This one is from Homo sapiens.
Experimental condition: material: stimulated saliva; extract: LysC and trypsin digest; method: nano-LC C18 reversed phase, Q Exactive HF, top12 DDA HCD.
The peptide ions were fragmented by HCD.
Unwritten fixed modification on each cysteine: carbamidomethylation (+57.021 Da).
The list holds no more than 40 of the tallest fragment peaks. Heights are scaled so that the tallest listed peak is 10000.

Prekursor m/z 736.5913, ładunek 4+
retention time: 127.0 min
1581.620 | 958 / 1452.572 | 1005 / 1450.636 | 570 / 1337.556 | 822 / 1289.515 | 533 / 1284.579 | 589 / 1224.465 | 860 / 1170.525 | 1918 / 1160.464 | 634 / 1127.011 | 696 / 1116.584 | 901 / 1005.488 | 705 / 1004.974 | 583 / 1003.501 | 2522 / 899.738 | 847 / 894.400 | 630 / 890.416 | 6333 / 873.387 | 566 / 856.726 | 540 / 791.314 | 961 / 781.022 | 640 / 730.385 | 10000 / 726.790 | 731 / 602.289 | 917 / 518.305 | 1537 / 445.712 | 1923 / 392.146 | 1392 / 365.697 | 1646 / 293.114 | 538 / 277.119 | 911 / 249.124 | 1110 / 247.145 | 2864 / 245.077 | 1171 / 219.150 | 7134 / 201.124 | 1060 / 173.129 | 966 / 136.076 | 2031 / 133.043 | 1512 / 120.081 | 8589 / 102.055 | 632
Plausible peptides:
#1 VFEDLSDEAERDEYELLCPDNTRK | 90%
Modified residues: only the fixed ones | Chemical formula: C124H191N33O48S | Monoisotopic mass: 2942.3240 Da | Mass error: +4.1 ppm | Explained intensity: 86% | Bond coverage: 10 of 23 | Residues the ladder does not order: V1-F2, D4-L5, D7-E8, A9-E15, P19-D20, N21-K24
What each peak is:
mz,ion
518.305,y_4
730.385,y_6
365.697,y_6++
890.416,y_7
445.712,y_7++
1003.501,y_8
1116.584,y_9
1004.974,y_16++
1127.011,y_18++
1170.525,y_19++
1284.579,y_21++
856.726,y_21+++
899.738,y_22+++
247.145,b_2
873.387,y_7-NH3
219.150,a_2
173.129,internal LS-CO
201.124,internal LS
245.077,internal ED
249.124,internal FE-CO
277.119,internal FE
293.114,internal EY
392.146,internal FED
102.055,Imm-E
120.081,Imm-F
133.043,Imm-C(cam)
136.076,Imm-Y